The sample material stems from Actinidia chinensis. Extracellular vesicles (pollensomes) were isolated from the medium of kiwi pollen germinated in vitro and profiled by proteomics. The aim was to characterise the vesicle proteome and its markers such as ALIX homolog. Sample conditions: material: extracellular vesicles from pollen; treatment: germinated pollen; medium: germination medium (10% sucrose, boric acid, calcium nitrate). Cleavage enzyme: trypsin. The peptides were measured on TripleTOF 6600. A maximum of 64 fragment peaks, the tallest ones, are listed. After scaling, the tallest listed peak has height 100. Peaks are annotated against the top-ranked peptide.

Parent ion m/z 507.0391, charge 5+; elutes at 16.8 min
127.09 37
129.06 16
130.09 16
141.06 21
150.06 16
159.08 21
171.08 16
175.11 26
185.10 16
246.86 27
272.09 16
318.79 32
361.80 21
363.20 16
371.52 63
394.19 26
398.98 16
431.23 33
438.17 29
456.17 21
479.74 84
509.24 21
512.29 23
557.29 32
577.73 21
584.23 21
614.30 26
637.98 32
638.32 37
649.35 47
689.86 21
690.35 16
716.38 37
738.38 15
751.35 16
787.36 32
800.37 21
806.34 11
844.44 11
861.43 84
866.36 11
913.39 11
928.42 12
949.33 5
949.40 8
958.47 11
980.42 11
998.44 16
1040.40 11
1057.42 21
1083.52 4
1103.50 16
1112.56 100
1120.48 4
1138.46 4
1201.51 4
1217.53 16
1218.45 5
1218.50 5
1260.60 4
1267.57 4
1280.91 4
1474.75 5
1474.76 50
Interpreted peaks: 512.29 -> y4+, 649.35 -> y5+, 861.43 -> y7+, 431.23 -> y7++, 958.47 -> y8+, 479.74 -> y8++, 1112.56 -> y10+, 371.52 -> y10+++, 1474.75 -> y14+, 637.98 -> y19+++, 1057.42 -> b11+, 577.73 -> b12++, 787.36 -> b17++, 185.10 -> b2-H2O+, 1040.40 -> b11-NH3+, 363.20 -> int. PPPA
Call: TTDSSQGEGGHPPPAPGPPDHLHSR (90%)
From protein: Rho GTPase-activating protein (CEY00_Acc12150, A0A2R6QYD4); Species: Actinidia chinensis; Residues whose order the peaks leave open: T1-Q6, G7-H11, P13-A15, P16-G17, P19-D20, L22-R25